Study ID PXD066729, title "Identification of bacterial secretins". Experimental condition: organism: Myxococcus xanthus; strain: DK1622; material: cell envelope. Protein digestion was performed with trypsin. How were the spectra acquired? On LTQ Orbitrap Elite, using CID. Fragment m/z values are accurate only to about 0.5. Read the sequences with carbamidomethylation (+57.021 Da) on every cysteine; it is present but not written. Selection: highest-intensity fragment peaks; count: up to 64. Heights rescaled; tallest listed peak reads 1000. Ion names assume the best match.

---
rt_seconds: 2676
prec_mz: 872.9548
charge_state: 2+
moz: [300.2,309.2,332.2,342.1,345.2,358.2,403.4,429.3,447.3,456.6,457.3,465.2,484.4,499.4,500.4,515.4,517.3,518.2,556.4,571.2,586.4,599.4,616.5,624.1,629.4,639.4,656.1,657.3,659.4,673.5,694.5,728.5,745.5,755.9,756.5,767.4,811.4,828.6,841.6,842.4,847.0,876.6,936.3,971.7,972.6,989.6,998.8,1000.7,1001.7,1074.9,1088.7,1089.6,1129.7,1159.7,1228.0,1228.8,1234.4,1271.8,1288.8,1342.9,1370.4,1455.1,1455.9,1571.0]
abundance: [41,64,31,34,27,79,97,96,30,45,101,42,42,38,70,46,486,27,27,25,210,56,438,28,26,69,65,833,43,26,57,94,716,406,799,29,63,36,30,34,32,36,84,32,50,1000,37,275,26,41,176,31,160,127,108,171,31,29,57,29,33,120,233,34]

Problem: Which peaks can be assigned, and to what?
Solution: b3 = 358.2; y3 = 403.4; a4 = 429.3; b4 = 457.3; y4-H2O = 499.4; y4-NH3 = 500.4; y4 = 517.3; y4 isotope = 518.2; b5 = 586.4; y5-NH3 = 599.4; y5 = 616.5; a6 = 629.4; b6-H2O = 639.4; b6 = 657.3; y12++ = 694.5; a7 or y6-NH3 = 728.5; y6 = 745.5; b7 = 756.5; a8 = 841.6; y7 = 876.6; y8-H2O = 971.7; y8 = 989.6; b9 = 1000.7; b9 isotope = 1001.7; y9 = 1088.7; y9 isotope = 1089.6; b10 = 1129.7; y10 = 1159.7; b11 = 1228.8; y11 = 1288.8; b12 = 1342.9; b13 = 1455.9

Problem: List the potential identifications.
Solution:
- (pyro)-QVFVEAVIMEVNLDR - 99%

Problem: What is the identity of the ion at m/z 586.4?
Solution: Ion b5 is the peak at m/z 586.4: the first 5 residues (QVFVE), charge 1+.

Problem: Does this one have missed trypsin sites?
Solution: None were missed.

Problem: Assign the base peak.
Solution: Ion y8 is the peak at m/z 989.6: the last 8 residues (IMEVNLDR), charge 1+.